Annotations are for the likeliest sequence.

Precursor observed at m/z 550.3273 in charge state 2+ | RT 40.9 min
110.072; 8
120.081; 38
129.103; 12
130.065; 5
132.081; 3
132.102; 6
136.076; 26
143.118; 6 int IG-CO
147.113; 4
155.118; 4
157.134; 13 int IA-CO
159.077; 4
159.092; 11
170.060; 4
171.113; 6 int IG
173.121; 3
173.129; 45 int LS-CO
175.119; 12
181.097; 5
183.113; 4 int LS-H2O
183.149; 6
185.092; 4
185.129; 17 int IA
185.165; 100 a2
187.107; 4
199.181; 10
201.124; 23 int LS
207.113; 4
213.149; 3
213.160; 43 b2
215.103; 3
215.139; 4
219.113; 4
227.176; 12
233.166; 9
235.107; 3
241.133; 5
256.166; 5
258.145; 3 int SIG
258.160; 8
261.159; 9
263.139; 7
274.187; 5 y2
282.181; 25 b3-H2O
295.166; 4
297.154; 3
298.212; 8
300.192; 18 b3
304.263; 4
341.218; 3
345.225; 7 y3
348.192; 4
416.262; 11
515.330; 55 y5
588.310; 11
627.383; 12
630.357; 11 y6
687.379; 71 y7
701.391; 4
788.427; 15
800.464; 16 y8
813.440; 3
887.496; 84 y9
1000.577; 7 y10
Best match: VLSIGDGIARV (99%)
Modifications: none
Elemental formula: C48H86N14O15
Precursor error: +0.3 ppm
Intensity explained: 63%
Bonds covered: 8 of 10
Peptide ends: one end was not made by the enzyme

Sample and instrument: The origin of the sample is Macrostomum lignano. The sample: strain: DV1. The peptides result from digestion with trypsin. Instrument and fragmentation method: Q Exactive, HCD.